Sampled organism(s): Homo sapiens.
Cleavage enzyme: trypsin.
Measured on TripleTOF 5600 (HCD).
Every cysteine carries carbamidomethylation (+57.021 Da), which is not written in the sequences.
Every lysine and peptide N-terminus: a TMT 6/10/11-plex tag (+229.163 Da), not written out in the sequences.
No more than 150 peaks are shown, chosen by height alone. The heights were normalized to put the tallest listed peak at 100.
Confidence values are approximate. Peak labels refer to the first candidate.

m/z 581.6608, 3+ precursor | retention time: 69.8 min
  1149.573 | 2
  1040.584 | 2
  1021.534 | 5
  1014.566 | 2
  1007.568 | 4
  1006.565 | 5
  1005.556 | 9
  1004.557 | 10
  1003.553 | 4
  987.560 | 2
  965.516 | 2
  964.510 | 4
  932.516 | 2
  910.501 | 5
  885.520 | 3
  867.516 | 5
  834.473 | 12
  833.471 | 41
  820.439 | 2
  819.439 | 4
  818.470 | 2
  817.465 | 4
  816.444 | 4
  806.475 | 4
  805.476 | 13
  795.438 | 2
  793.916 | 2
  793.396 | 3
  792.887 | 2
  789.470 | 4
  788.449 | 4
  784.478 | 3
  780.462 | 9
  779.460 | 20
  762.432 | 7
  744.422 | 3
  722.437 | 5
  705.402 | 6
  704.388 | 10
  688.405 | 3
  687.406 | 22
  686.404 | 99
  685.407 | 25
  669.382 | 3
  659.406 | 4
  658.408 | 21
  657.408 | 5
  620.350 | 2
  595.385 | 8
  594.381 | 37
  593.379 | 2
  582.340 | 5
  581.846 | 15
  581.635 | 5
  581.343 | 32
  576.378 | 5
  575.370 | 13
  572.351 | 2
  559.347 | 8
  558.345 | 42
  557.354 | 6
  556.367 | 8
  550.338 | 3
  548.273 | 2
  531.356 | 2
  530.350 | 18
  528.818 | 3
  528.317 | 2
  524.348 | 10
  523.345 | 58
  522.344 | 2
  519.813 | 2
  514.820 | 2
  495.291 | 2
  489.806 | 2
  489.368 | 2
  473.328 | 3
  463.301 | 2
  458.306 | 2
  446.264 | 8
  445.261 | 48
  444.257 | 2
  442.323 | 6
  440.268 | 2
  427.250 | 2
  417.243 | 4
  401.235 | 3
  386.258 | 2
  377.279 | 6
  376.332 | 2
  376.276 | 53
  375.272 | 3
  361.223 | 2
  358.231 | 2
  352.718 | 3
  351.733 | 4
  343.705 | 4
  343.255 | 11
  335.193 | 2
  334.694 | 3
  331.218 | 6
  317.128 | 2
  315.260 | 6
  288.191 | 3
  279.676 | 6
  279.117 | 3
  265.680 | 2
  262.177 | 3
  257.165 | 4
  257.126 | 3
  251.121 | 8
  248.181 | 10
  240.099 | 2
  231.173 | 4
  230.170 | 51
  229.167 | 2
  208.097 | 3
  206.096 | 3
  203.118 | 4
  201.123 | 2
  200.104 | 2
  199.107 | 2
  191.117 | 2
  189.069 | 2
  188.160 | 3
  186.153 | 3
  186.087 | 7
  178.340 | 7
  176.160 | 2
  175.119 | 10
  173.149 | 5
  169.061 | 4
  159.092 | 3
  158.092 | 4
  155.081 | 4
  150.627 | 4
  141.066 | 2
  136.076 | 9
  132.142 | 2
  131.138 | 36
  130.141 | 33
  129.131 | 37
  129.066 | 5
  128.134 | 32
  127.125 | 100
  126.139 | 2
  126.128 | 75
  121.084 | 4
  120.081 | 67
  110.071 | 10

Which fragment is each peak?
376.276 = y1; 523.345 = y2; 262.177 = y2²⁺; 594.381 = y3; 722.437 = y4; 779.460 = y5; 910.501 = y6; 331.218 = b1; 445.261 = b2; 558.345 = b3; 686.404 = b4; 833.471 = b5; 964.510 = b6; 1021.534 = b7; 762.432 = y5-NH3; 427.250 = b2-H2O; 669.382 = b4-NH3; 816.444 = b5-NH3; 530.350 = a3; 658.408 = a4; 805.476 = a5; 158.092 = int GQ-CO; 186.087 = int GQ; 189.069 = int MG; 200.104 = int QA; 251.121 = int FM-CO; 257.126 = int GQA; 279.117 = int FM; 317.128 = int MGQ; 120.081 = F immonium; 230.170 = whole tag; 126.128 = reporter; 127.125 = reporter; 128.134 = reporter; 129.131 = reporter; 130.141 = reporter; 131.138 = reporter; 121.084 = F immonium iso1; 132.142 = reporter iso1; 231.173 = whole tag iso1; 377.279 = y1 iso1; 446.264 = b2 iso1; 524.348 = y2 iso1; 531.356 = a3 iso1; 559.347 = b3 iso1; 595.385 = y3 iso1; 659.406 = a4 iso1; 687.406 = b4 iso1; 688.405 = b4 iso2; 780.462 = y5 iso1; 806.475 = a5 iso1; 834.473 = b5 iso1; 965.516 = b6 iso1

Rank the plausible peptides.
TNLQFMGQAFK
Confidence in the match: 99%

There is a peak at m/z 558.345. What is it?
The signal at m/z 558.345 is annotated b3: the first 3 residues (TNL), charge 1+.

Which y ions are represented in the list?
y1, y2, y3, y4, y5 and y6.